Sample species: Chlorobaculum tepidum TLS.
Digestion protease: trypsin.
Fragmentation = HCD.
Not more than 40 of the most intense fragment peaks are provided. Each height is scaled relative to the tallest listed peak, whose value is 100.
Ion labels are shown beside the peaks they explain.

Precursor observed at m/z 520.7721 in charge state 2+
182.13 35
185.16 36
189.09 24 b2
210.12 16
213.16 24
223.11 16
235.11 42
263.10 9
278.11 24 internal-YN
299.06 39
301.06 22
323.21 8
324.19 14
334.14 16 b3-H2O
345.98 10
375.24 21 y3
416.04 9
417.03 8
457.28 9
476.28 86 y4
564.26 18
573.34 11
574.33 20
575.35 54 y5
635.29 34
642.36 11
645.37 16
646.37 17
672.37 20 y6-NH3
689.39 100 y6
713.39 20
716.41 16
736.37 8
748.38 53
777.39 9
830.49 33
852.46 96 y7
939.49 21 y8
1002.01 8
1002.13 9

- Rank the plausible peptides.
  * TSYNVTSLR | secure, 99%

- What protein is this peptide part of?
  beta-N-acetylhexosaminidase (nagA, Q8KAN2), residues 438 to 446.

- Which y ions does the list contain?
  y3, y4, y5, y6, y7 and y8.

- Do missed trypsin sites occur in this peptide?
  No site was missed.

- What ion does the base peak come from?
  That peak, m/z 689.39, is y6: the last 6 residues (NVTSLR), charge 1+.